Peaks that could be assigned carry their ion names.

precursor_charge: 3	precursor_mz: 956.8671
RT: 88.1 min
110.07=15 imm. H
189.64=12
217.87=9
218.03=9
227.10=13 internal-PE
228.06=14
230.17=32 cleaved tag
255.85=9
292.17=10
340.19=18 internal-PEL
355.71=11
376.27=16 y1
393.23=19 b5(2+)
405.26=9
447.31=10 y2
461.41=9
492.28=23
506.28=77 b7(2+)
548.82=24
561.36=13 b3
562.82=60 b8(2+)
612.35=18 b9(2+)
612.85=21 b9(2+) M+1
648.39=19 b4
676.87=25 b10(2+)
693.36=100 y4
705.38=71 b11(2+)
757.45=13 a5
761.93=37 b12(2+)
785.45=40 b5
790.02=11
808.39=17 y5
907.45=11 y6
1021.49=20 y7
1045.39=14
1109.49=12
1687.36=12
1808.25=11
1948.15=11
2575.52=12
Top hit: (tmt)-FALSHPELVEGLVLINVDPC(mmts)AK(tmt)
Confidence: 0.99
Could also be: none
Modifications: a TMT 6/10/11-plex tag on the N-terminus, methylthio (MMTS) blocking on C20 and a TMT 6/10/11-plex tag on K22
Calculated monoisotopic mass: 2867.5695 Da
Error: +3.5 ppm
Explained intensity: 75%
Bond coverage: 15 of 21
Protein: NDRG family member 3 (NDRG3, A0A5F9CQ15)
Location: 147-168
Protein's organism: Oryctolagus cuniculus
Measured neutral mass: 2867.579 Da

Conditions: The origin of the sample is Oryctolagus cuniculus. Sample details: strain: New Zealand White; material: left ventricular myocardium; tmt channels: daunorubicin-treated and saline control, 3 animals each. Digestion enzyme: trypsin. Spectra were recorded on Q Exactive using HCD fragmentation.